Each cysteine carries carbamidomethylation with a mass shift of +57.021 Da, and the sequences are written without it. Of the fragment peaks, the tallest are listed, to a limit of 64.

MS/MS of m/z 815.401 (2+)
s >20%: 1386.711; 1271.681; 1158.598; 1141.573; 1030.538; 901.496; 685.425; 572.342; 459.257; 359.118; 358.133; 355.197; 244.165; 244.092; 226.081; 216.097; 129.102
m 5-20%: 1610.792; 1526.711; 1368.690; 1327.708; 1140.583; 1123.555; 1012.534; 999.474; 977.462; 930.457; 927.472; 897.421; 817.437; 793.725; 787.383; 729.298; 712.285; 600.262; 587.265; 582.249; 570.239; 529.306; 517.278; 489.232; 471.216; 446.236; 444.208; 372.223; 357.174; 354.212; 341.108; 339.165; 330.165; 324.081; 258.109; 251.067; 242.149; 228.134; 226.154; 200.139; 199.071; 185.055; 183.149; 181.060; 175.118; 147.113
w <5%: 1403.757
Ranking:
#1 NEN(deam)LQESEILSQPK (prob. 99%)
Formula: C68H112N18O28
Theoretical neutral mass: 1628.7893 Da
Backbone bonds with an ion: 11 of 13
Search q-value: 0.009
Protein match: Partner and localizer of BRCA2 (PALB2, Q86YC2)
Residues: 366-379
Taxon: Homo sapiens
Order not fixed by the main ion series: N1-E2, S7-E8
Assignments: 129.102: y1-H2O, 147.113: y1, 216.097: a2, 226.081: b2-H2O, 226.154: y2-H2O, 242.149: int LQ, 244.092: b2, 244.165: y2, 258.109: int QE, 330.165: int SEI, 341.108: b3-H2O, 354.212: y3-H2O, 355.197: y3-NH3, 357.174: int N(deam)LQ, 359.118: b3, 372.223: y3, 459.257: y4, 572.342: y5, 582.249: b5-H2O, 600.262: b5, 685.425: y6, 729.298: b6, 901.496: y8, 1012.534: y9-H2O, 1030.538: y9, 1140.583: y10-H2O, 1141.573: y10-NH3, 1158.598: y10, 1271.681: y11, 1368.690: y12-H2O, 1386.711: y12

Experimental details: The origin of the sample is Homo sapiens. Peptides were produced with trypsin as the protease. The instrument in this experiment was Q Exactive; ions were fragmented by HCD.